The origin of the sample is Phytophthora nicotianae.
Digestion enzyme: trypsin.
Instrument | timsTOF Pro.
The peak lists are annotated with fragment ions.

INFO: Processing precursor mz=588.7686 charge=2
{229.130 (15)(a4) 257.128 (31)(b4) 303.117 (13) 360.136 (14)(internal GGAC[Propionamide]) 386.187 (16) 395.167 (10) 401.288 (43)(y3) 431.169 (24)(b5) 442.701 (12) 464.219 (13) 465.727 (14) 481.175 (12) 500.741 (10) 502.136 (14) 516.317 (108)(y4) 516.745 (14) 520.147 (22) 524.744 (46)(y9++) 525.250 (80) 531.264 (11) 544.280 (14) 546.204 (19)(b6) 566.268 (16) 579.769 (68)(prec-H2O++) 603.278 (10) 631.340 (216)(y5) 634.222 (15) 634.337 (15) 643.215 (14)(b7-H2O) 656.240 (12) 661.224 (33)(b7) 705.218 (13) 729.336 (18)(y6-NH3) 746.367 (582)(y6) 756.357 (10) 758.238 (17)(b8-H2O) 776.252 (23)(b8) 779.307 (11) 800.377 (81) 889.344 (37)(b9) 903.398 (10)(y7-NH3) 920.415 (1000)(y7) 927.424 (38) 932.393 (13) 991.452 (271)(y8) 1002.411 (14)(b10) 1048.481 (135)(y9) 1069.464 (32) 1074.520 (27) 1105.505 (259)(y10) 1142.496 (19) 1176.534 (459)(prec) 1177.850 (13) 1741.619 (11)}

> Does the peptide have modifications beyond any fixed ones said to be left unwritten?
Yes, as follows: propionamide on C5.

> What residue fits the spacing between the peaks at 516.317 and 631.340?
A gap of 115.023 fits aspartate (D), residue mass 115.027.

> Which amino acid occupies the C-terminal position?
R = arginine.

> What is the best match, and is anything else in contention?
AGGAC[Propionamide]DDDLIR
Probability correct: 0.90

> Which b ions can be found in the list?
b4, b5, b6, b7, b8, b9 and b10.